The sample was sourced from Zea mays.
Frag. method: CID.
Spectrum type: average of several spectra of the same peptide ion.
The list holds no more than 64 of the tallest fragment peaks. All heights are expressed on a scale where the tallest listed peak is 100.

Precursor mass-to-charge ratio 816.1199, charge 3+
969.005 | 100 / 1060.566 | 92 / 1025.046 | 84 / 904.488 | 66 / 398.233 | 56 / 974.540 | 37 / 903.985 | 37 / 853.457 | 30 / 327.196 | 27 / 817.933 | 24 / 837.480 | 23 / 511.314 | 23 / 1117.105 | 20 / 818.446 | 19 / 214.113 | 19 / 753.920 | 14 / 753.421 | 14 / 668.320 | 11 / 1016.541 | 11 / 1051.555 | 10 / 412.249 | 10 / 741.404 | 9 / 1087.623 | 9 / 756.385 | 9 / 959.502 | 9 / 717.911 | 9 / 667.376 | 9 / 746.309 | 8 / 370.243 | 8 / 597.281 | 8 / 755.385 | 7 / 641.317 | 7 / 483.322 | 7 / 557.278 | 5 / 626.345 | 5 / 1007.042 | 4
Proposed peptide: VNIAIETAEALAYLHAVEIIHR, probability 0.99
Elemental formula: C111H180N30O32; Calculated mass: 2445.3380 Da; Share of listed intensity explained: 80%; Stretches of unproven order: V1-N2, L11-Y13, A16-V17, E18-R22
Annotated peaks: b2 (214.113), b3 (327.196), a4 (370.243), b4 (398.233), internal-NIAI (412.249), a5 (483.322), b5 (511.314), y5 (667.376), y12++ (717.911), b7 (741.404), y13++ (753.421), y13++ isotope (753.920), y14++ (817.933), y14++ isotope (818.446), y7 (837.480), y15++ (853.457), y16++ (903.985), y16++ isotope (904.488), y17-H2O++ (959.502), y8 (974.540), y18-NH3++ (1016.541), y18++ (1025.046), y19-H2O++ (1051.555), y19++ (1060.566), y9 (1087.623), y20++ (1117.105)